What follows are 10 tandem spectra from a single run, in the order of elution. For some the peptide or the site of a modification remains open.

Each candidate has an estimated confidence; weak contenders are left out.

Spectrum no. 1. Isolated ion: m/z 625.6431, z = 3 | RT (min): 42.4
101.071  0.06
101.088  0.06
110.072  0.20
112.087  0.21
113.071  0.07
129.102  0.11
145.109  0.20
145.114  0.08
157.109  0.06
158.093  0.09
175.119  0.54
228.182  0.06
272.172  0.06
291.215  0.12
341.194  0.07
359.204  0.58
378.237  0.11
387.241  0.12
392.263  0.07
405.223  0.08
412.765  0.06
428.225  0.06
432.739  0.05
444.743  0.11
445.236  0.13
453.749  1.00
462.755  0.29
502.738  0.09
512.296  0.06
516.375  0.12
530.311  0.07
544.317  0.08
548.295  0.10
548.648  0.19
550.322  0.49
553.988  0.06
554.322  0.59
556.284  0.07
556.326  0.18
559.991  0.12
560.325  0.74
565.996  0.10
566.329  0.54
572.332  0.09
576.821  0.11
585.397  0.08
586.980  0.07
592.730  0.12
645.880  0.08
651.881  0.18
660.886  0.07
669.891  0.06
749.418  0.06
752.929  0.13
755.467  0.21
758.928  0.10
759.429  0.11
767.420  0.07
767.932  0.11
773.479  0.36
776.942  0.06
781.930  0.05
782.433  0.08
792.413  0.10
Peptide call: (itraq4)-VK(itraq4)SST(ph)PPRQS(ph)PSR (medium, 70%) or (itraq4)-VK(itraq4)SST(ph)PPRQSPS(ph)R (very low, 10%) or (itraq4)-VK(itraq4)S(ph)STPPRQS(ph)PSR (very low, 10%) or (itraq4)-VK(itraq4)SS(ph)TPPRQS(ph)PSR (very low, 5%)
The peaks do not settle the modification site.
Identified fragments (best match): 175.119 (y1+), 359.204 (y3+), 502.738 (y8++), 516.375 (b2+), 157.109 (y1-H2O+), 158.093 (y1-NH3+), 341.194 (y3-H2O+), 428.225 (y4-H3PO4+), 556.284 (y5-H3PO4+), 405.223 (y7-H3PO4++), 453.749 (y8-H3PO4++), 585.397 (b3-H2O+), 773.479 (b5-H3PO4+), 387.241 (b5-H3PO4++), 101.071 (immonium Q), 112.087 (immonium R-NH3), 145.109 (whole tag)

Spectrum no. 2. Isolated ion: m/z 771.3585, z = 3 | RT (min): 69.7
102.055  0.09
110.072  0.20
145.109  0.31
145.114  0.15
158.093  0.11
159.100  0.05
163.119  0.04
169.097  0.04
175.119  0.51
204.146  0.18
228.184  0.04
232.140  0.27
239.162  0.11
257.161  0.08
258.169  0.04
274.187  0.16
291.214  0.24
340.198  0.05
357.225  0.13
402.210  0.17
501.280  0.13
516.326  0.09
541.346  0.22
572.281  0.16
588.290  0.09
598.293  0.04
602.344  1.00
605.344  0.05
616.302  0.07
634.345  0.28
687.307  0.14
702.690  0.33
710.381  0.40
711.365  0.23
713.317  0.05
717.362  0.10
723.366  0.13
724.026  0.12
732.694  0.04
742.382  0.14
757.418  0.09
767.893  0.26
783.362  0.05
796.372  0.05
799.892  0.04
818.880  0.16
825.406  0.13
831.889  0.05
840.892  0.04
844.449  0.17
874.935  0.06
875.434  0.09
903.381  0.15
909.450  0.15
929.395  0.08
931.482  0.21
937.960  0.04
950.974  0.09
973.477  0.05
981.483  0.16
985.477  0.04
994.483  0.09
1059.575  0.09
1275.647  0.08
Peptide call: (itraq4)-STS(ph)VDDTDK(itraq4)SSSEAIM(ox)VR (fairly high, 90%) or (itraq4)-ST(ph)SVDDTDK(itraq4)SSSEAIM(ox)VR (very low, 10%)
The peaks do not settle the modification site.
Identified fragments (best match): 175.119 (y1+), 274.187 (y2+), 605.344 (y5+), 634.345 (y10++), 742.382 (y12++), 799.892 (y13++), 232.140 (b1+), 158.093 (y1-NH3+), 257.161 (y2-NH3+), 357.225 (y3-CH4SO+), 541.346 (y5-CH4SO+), 717.362 (y6-NH3+), 757.418 (y7-CH4SO+), 844.449 (y8-CH4SO+), 931.482 (y9-CH4SO+), 602.344 (y10-CH4SO++), 710.381 (y12-CH4SO++), 767.893 (y13-CH4SO++), 402.210 (b3-H3PO4+), 501.280 (b4-H3PO4+), 616.302 (b5-H3PO4+), 840.892 (b14-H3PO4++), 204.146 (a1+), 102.055 (immonium E), 145.109 (whole tag)

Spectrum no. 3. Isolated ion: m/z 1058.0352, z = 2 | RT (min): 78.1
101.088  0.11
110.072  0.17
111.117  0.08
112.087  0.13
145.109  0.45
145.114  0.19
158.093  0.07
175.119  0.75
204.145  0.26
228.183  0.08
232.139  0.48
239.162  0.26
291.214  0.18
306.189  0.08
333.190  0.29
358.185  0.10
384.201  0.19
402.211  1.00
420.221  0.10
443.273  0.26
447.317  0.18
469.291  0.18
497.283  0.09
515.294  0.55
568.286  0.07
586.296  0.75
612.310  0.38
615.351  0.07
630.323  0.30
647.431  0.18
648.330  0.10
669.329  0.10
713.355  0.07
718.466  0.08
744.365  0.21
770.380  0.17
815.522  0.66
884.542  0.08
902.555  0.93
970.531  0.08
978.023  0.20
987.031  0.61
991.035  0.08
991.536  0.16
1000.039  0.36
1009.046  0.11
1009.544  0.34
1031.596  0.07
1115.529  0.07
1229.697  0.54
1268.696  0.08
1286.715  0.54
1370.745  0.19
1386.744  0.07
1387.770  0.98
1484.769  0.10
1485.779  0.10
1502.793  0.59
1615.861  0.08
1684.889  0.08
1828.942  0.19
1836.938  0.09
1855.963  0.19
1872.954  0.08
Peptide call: (itraq4)-STS(ph)IDTGPTESPASLK(itraq4)R (high, 98%)
Identified fragments: 175.119 (y1+), 447.317 (y2+), 647.431 (y4+), 718.466 (y5+), 815.522 (y6+), 902.555 (y7+), 1031.596 (y8+), 1229.697 (y10+), 615.351 (y10++), 1286.715 (y11+), 1387.770 (y12+), 1502.793 (y13+), 1615.861 (y14+), 232.139 (b1+), 333.190 (b2+), 158.093 (y1-NH3+), 884.542 (y7-H2O+), 1268.696 (y11-H2O+), 1370.745 (y12-NH3+), 1484.769 (y13-H2O+), 1485.779 (y13-NH3+), 1684.889 (y15-H3PO4+), 402.211 (b3-H3PO4+), 515.294 (b4-H3PO4+), 630.323 (b5-H3PO4+), 1115.529 (b10-H3PO4+), 204.145 (a1+), 1009.046 (precursor-H3PO4++), 112.087 (immonium R-NH3), 145.109 (whole tag)

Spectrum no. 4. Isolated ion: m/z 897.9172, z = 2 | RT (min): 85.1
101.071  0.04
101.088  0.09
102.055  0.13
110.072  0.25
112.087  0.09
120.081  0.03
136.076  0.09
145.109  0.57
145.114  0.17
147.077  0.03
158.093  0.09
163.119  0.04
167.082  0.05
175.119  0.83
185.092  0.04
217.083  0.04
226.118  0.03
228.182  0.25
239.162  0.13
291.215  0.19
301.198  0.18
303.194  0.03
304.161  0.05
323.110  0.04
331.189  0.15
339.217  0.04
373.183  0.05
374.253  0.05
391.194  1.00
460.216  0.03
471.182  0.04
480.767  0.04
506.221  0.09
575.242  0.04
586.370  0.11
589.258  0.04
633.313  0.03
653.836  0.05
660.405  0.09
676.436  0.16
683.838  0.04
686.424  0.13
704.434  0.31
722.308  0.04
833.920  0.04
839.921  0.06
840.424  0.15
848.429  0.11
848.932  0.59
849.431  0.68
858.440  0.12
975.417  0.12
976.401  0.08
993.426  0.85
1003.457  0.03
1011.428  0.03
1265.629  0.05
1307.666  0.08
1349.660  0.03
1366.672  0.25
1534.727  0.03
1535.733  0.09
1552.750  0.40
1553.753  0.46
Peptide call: (itraq4)-WTK(itraq4)PSSFS(ph)DSER (fairly high, 90%)
Identified fragments: 175.119 (y1+), 304.161 (y2+), 391.194 (y3+), 506.221 (y4+), 331.189 (b1+), 704.434 (b3+), 158.093 (y1-NH3+), 373.183 (y3-H2O+), 575.242 (y5-H3PO4+), 722.308 (y6-H3PO4+), 993.426 (y9-H3PO4+), 1265.629 (y10-H3PO4+), 633.313 (y10-H3PO4++), 1366.672 (y11-H3PO4+), 683.838 (y11-H3PO4++), 686.424 (b3-H2O+), 653.836 (b9-H3PO4++), 303.194 (a1+), 676.436 (a3+), 848.932 (precursor-H3PO4++), 167.082 (int. PS-H2O), 185.092 (int. PS), 217.083 (int. SE), 374.253 (int. TK(itraq4)), 102.055 (immonium E), 112.087 (immonium R-NH3), 120.081 (immonium F), 145.109 (whole tag), 849.431 (precursor-H3PO4++ 13C)

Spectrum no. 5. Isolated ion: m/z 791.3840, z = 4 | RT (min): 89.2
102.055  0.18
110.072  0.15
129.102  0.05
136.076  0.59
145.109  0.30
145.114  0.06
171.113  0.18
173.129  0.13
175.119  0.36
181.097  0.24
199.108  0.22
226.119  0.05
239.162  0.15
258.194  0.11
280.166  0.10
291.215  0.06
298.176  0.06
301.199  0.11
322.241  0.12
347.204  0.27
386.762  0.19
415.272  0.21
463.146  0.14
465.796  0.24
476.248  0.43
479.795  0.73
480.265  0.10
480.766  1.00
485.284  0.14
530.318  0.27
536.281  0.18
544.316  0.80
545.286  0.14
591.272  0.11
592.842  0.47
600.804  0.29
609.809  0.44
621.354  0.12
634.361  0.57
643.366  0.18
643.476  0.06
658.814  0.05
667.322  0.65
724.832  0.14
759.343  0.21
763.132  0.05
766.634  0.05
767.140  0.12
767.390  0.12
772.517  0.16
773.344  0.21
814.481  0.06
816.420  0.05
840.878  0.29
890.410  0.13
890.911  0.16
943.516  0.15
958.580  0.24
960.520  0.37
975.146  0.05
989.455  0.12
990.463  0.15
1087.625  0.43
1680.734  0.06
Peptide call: (itraq4)-LLK(itraq4)EGEEPTVYS(ph)DDEEPK(itraq4)DETAR (high, 99%)
Identified fragments: 175.119 (y1+), 347.204 (y3+), 476.248 (y4+), 591.272 (y5+), 960.520 (y7+), 480.766 (y7++), 545.286 (y8++), 609.809 (y9++), 667.322 (y10++), 724.832 (y11++), 258.194 (b1+), 643.476 (b3+), 322.241 (b3++), 772.517 (b4+), 386.762 (b4++), 415.272 (b5++), 958.580 (b6+), 479.795 (b6++), 1087.625 (b7+), 544.316 (b7++), 592.842 (b8++), 643.366 (b9++), 536.281 (y8-H2O++), 600.804 (y9-H2O++), 658.814 (y10-NH3++), 759.343 (y12-H3PO4++), 1680.734 (y13-H3PO4+), 840.878 (y13-H3PO4++), 890.410 (y14-H3PO4++), 989.455 (y16-H3PO4++), 634.361 (b9-H2O++), 171.113 (int. PT-CO), 181.097 (int. PT-H2O), 199.108 (int. PT), 280.166 (int. PTV-H2O), 298.176 (int. PTV), 485.284 (int. PK(itraq4)D), 102.055 (immonium E), 136.076 (immonium Y), 145.109 (whole tag), 890.911 (y14-H3PO4++ 13C)

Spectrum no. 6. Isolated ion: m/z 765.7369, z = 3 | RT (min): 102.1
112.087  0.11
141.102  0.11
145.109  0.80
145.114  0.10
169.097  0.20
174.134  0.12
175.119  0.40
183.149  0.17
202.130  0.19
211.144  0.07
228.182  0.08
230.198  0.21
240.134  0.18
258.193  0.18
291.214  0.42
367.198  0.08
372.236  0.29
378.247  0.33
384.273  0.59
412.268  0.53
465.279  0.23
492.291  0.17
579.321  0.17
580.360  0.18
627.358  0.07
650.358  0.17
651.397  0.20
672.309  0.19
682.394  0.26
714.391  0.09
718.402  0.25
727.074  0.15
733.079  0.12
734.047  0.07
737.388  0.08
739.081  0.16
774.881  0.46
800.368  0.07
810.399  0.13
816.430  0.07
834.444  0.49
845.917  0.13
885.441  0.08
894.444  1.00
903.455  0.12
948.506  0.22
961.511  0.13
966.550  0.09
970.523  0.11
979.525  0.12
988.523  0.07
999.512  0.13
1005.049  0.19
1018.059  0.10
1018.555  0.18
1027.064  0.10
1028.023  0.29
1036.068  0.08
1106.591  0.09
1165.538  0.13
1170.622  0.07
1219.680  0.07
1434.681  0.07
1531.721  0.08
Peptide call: (itraq4)-LGGPSASLRPLTS(ph)PSANSSK(itraq4) (fairly high, 95%)
Identified fragments: 291.214 (y1+), 378.247 (y2+), 465.279 (y3+), 579.321 (y4+), 650.358 (y5+), 737.388 (y6+), 834.444 (y7+), 258.193 (b1+), 372.236 (b3+), 627.358 (b6+), 714.391 (b7+), 492.291 (b9++), 816.430 (y7-H2O+), 970.523 (y19-H3PO4++), 966.550 (b9-NH3+), 682.394 (b13-H3PO4++), 230.198 (a1+), 733.079 (precursor-H3PO4+++), 112.087 (immonium R-NH3), 145.109 (whole tag)

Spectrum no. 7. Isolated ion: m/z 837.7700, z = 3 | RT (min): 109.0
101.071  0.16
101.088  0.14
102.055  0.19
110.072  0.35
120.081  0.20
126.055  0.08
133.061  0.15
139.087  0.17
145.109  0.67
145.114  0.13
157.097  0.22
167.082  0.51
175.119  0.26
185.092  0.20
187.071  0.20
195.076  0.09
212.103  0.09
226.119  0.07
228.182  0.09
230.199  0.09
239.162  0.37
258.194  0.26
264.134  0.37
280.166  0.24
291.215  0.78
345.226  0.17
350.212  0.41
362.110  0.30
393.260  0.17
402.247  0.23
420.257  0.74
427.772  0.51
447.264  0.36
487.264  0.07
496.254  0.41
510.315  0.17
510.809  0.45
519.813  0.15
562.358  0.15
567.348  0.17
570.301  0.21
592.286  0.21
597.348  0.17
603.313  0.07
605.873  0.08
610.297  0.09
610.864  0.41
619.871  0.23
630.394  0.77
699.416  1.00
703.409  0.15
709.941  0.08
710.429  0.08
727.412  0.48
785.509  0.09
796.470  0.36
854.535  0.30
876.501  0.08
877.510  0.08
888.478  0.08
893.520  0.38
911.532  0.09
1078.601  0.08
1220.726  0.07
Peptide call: (itraq4)-LSPAK(itraq4)S(ph)PSLSPSPPS(ph)PIEK(itraq4) (high, 98%)
Identified fragments: 291.215 (y1+), 420.257 (y2+), 630.394 (y4+), 496.254 (y7++), 258.194 (b1+), 345.226 (b2+), 785.509 (b5+), 393.260 (b5++), 402.247 (y2-H2O+), 699.416 (y5-H3PO4+), 350.212 (y5-H3PO4++), 796.470 (y6-H3PO4+), 893.520 (y7-H3PO4+), 447.264 (y7-H3PO4++), 854.535 (b6-H3PO4+), 427.772 (b6-H3PO4++), 519.813 (b8-H3PO4++), 619.871 (b10-H3PO4++), 230.199 (a1+), 157.097 (int. SP-CO), 167.082 (int. SP-H2O), 185.092 (int. SP), 362.110 (int. PPS(ph)), 102.055 (immonium E), 145.109 (whole tag)

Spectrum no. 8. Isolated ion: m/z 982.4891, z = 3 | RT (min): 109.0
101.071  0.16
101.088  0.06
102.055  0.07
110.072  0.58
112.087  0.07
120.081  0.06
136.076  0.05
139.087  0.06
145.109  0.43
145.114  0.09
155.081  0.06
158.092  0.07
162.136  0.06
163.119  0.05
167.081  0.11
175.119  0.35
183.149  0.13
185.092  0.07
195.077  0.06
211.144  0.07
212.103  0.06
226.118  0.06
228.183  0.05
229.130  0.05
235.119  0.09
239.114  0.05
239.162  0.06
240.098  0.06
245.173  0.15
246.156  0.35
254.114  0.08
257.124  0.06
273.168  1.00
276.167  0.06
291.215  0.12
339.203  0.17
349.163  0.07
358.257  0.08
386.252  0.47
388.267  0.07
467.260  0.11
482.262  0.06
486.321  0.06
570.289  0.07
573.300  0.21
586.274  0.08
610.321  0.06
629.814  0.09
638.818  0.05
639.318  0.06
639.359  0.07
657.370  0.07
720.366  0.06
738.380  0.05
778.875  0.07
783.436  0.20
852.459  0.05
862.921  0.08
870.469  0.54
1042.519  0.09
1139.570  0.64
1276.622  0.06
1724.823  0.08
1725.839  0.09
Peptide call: (itraq4)-QIPSSPLQQPAS(ph)PNHPGDSPLPTEAR (fairly high, 85%) or something unlisted (very low, 15%)
Identified fragments: 175.119 (y1+), 246.156 (y2+), 573.300 (y5+), 783.436 (y7+), 870.469 (y8+), 1042.519 (y10+), 1139.570 (y11+), 570.289 (y11++), 1276.622 (y12+), 638.818 (y12++), 273.168 (b1+), 386.252 (b2+), 657.370 (b5+), 158.092 (y1-NH3+), 229.130 (y2-NH3+), 852.459 (y8-H2O+), 629.814 (y12-H2O++), 778.875 (y15-H3PO4++), 1724.823 (y17-H3PO4+), 862.921 (y17-H3PO4++), 639.359 (b5-H2O+), 245.173 (a1+), 358.257 (a2+), 155.081 (int. PG), 167.081 (int. PS-H2O), 183.149 (int. IP-CO), 185.092 (int. PS), 211.144 (int. IP), 212.103 (int. PN), 226.118 (int. QP), 235.119 (int. HP), 257.124 (int. QQ), 339.203 (int. PLQ), 349.163 (int. PNH), 467.260 (int. PLQQ), 482.262 (int. PSSPL), 610.321 (int. PSSPLQ), 101.071 (immonium Q), 102.055 (immonium E), 110.072 (immonium H), 112.087 (immonium R-NH3), 145.109 (whole tag), 639.318 (y12++ 13C), 1725.839 (y17-H3PO4+ 13C)

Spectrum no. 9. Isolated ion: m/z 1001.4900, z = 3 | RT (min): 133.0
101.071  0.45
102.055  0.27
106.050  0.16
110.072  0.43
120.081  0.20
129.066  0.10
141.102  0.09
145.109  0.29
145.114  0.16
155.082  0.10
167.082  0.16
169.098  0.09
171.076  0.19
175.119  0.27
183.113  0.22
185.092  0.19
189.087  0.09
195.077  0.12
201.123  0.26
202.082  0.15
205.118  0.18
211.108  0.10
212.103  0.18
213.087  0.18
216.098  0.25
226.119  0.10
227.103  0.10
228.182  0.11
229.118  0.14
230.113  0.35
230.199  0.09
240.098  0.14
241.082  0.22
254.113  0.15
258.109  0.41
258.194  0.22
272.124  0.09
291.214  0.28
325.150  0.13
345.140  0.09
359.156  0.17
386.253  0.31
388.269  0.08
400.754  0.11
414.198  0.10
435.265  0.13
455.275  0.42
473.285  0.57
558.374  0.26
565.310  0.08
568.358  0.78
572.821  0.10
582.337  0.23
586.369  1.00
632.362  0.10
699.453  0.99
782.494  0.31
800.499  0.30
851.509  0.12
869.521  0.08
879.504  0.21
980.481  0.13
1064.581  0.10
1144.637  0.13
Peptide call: (itraq4)-LQSLLTSQENSSTTSPARNS(ph)LTQEVS (very low, 25%) or (itraq4)-LQSLLTSQENSSTTSPARNSLT(ph)QEVS (very low, 20%) or (itraq4)-LQSLLTSQENSSTTS(ph)PARNSLTQEVS (very low, 20%) or (itraq4)-LQSLLTSQENS(ph)STTSPARNSLTQEVS (very low, 10%) or something unlisted (very low, 25%)
The peaks do not settle the modification site.
Identified fragments (best match): 106.050 (y1+), 205.118 (y2+), 258.194 (b1+), 386.253 (b2+), 473.285 (b3+), 586.369 (b4+), 699.453 (b5+), 800.499 (b6+), 1144.637 (b9+), 455.275 (b3-H2O+), 568.358 (b4-H2O+), 782.494 (b6-H2O+), 869.521 (b7-H2O+), 230.199 (a1+), 558.374 (a4+), 345.140 (int. SQE), 359.156 (int. TQE), 101.071 (immonium Q), 102.055 (immonium E), 145.109 (whole tag)

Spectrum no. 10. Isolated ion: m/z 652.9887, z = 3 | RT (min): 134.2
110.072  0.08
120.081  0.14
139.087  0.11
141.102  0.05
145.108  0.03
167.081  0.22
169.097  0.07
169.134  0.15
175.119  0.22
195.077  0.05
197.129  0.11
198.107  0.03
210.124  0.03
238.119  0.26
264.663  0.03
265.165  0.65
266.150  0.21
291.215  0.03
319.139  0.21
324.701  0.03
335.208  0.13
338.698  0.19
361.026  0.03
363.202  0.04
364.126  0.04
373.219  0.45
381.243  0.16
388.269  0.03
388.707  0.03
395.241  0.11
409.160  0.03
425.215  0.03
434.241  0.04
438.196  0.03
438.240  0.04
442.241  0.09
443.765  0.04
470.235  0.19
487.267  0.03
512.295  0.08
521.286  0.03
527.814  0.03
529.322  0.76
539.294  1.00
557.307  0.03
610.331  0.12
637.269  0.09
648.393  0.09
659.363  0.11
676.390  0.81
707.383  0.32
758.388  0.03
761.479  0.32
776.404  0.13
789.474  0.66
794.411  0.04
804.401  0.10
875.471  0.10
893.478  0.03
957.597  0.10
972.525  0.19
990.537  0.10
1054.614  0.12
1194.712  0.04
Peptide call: (itraq4)-RIDFIPVS(ph)PAPS(ph)PTR (high, 98%)
Identified fragments: 175.119 (y1+), 373.219 (y3+), 637.269 (y5+), 319.139 (y5++), 529.322 (b3+), 265.165 (b3++), 676.390 (b4+), 338.698 (b4++), 789.474 (b5+), 395.241 (b5++), 443.765 (b6++), 442.241 (y4-H3PO4+), 539.294 (y5-H3PO4+), 610.331 (y6-H3PO4+), 707.383 (y7-H3PO4+), 512.295 (b3-NH3+), 659.363 (b4-NH3+), 1054.614 (b8-H3PO4+), 527.814 (b8-H3PO4++), 648.393 (a4+), 761.479 (a5+), 141.102 (int. PA-CO), 169.097 (int. PA), 169.134 (int. PV-CO), 197.129 (int. PV), 266.150 (int. PAP), 364.126 (int. PVS(ph)), 120.081 (immonium F), 145.108 (whole tag)

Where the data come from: Taxonomy: Mus musculus. Recorded for this sample: material: primary astrocytes; extract: singly phosphorylated peptides; fraction: 2. The digestion used trypsin. Spectrometer: Q Exactive.